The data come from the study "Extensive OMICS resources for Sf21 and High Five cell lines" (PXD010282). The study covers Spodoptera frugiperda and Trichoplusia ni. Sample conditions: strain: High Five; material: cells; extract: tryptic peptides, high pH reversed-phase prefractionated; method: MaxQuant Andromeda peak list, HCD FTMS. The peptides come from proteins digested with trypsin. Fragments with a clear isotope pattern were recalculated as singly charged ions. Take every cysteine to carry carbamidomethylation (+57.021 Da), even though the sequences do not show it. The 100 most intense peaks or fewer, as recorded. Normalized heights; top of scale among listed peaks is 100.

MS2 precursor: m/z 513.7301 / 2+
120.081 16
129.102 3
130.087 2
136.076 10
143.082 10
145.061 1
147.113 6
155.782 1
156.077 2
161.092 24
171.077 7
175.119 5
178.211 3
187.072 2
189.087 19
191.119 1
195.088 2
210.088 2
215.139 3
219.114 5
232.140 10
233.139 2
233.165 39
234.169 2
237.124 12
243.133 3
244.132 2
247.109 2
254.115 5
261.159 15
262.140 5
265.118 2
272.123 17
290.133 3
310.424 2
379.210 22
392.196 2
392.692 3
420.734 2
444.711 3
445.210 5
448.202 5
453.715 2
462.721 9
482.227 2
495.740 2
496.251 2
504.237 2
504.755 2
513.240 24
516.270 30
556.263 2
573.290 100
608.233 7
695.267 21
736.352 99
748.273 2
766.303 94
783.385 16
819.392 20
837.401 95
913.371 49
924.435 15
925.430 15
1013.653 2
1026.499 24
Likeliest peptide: IFASCGEDK
Match confidence: very high, 99%
PTMs: only the fixed ones | Calculated monoisotopic mass: 1025.4488 Da | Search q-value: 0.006 | Measured neutral mass: 1025.446 Da
What each peak is: 147.113 = y1, 262.140 = y2, 448.202 = y4, 608.233 = y5, 695.267 = y6, 766.303 = y7, 913.371 = y8, 261.159 = b2, 129.102 = y1-H2O, 130.087 = y1-NH3, 244.132 = y2-H2O, 233.165 = a2, 120.081 = Imm-F, 234.169 = a2 iso1